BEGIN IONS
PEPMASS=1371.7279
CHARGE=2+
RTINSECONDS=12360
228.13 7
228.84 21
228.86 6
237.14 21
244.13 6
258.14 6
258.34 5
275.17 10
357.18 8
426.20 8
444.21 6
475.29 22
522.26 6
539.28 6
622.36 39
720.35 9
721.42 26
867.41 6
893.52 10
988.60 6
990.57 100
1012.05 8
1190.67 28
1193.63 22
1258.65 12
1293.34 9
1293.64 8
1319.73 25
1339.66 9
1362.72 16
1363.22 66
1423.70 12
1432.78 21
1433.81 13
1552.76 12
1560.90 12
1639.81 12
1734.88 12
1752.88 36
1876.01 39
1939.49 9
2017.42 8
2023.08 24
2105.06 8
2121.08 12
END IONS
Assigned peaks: {"228.13": "b2", "258.14": "y2-NH3", "275.17": "y2", "357.18": "b3", "426.20": "b4-H2O", "444.21": "b4", "475.29": "y4", "539.28": "b5-H2O", "622.36": "y5", "720.35": "b6", "721.42": "y6", "867.41": "b7", "893.52": "y8", "990.57": "y9", "1012.05": "y18++", "1190.67": "y11", "1193.63": "y21++", "1293.64": "b11-NH3", "1319.73": "y12", "1362.72": "p-H2O++", "1363.22": "p-NH3++", "1423.70": "b12", "1432.78": "y13", "1552.76": "b13", "1560.90": "y14", "1639.81": "b14", "1734.88": "b15-H2O", "1752.88": "b15", "1876.01": "y17", "2023.08": "y18", "2121.08": "b19"}
Peptide candidates:
  NLESLYFSNNKLESLPTAVFSLQK, confident, 99%
PTMs: none
Precursor neutral mass: 2741.441 Da
Stretches of unproven order: N1-L2, L5-Y6, S8-N10, T17-A18, S21-L22, Q23-K24

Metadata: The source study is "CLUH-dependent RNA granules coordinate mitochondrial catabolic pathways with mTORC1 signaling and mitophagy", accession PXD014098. The sample under study is from Mus musculus. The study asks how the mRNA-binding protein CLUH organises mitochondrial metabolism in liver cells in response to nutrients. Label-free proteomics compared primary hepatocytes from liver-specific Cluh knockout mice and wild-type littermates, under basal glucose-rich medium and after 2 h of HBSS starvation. Proteins extracted in 4% SDS, acetone precipitated, reduced/alkylated, LysC/trypsin digested, SDB-RPS StageTip desalted; Easy nLC 1000 with 50 cm C18 column, 240 min gradient, Q Exactive Plus DDA top10 HCD; MaxQuant LFQ. Protease used: trypsin. Fragmentation type: HCD.